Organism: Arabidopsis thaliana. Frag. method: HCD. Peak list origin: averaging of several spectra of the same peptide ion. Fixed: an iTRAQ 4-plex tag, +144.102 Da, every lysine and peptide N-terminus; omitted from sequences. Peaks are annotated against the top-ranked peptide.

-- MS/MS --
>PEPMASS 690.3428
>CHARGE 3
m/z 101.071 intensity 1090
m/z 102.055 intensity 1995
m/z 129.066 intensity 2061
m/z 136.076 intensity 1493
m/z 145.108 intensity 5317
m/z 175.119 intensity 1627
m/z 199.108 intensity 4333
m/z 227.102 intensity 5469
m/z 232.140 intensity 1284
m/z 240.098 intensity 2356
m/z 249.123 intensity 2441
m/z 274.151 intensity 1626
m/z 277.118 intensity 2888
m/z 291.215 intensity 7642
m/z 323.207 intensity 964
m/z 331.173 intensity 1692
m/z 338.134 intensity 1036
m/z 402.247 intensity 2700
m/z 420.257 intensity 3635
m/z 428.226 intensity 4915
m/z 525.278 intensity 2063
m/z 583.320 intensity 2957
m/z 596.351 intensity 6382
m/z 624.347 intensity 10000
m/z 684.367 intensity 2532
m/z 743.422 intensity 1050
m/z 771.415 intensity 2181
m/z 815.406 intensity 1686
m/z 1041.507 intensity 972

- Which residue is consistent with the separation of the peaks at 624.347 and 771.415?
  The gap amounts to 147.068; the matching residue is phenylalanine (F) at residue mass 147.068.

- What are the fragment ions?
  {"y1": 291.215, "y2": 420.257, "y3": 583.320, "y4": 684.367, "y5": 815.406, "y7": 1041.507, "b1": 274.151, "b2": 331.173, "b3": 428.226, "b4": 525.278, "b5": 624.347, "b6": 771.415, "y2-H2O": 402.247, "a5": 596.351, "a6": 743.422, "int. PE-CO": 199.108, "int. PE": 227.102, "int. FE-CO": 249.123, "int. FE": 277.118, "Q immonium": 101.071, "E immonium": 102.055, "Y immonium": 136.076, "whole tag": 145.108}

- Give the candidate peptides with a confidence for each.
  EGPPVFEQPEMTYEK
How sure: 99%
Alternatives: n/a

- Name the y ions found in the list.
  y1, y2, y3, y4, y5 and y7.

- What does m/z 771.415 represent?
  The signal at m/z 771.415 is annotated b6: the first 6 residues (EGPPVF), charge 1+.

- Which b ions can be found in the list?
  b1, b2, b3, b4, b5 and b6.